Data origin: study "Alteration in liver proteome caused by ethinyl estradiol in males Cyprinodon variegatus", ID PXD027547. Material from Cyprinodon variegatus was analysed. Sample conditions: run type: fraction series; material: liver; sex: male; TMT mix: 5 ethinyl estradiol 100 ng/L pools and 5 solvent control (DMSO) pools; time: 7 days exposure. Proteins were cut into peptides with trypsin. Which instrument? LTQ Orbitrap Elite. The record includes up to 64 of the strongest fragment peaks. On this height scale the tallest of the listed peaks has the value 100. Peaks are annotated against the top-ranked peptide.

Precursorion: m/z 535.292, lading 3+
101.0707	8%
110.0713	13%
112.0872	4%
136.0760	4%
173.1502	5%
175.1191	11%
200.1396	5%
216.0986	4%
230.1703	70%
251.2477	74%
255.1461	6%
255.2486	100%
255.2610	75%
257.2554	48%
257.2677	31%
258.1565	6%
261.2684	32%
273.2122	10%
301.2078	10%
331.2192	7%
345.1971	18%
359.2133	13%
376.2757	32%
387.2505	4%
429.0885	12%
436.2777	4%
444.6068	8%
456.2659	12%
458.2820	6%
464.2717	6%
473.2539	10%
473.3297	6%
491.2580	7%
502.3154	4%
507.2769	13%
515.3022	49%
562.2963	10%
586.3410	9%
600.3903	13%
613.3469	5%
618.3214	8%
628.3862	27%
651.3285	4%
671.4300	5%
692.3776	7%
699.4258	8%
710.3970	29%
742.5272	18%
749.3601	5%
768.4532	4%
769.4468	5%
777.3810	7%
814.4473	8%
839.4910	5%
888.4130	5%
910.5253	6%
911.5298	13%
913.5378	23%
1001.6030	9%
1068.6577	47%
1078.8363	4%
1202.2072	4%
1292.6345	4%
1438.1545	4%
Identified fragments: y1 +R = 175.1191 | y4 +TNT = 491.2580 | y5 +A = 562.2963 | y7 +NT = 777.3810 | b1 +[TMT6plex]-D = 345.1971 | b2 +L = 458.2820 | b3 +G = 515.3022 | b4 +L = 628.3862 | b5 +A = 699.4258 | y2-H2O = 258.1565 | y8-NH3 = 888.4130 | a4 = 600.3903 | a5 = 671.4300 | imm(Q) = 101.0707 | imm(R-NH3) = 112.0872 | tag ion = 230.1703
Proposed sequence: [TMT6plex]-DLGLAQNTATNTR
P(correct): 99%
Other possibilities: n/a
Modifications: a TMT 6/10/11-plex tag on the N-terminus
Calculated mass: 1602.8528 Da
Explained intensity: 25%
Cleavages seen: 9 of 12
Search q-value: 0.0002
Protein match: 3-hydroxyisobutyrate dehydrogenase (A0A3Q2E582)
Residues: 278-290
Taxon: Cyprinodon variegatus
Neutral mass: 1602.854 Da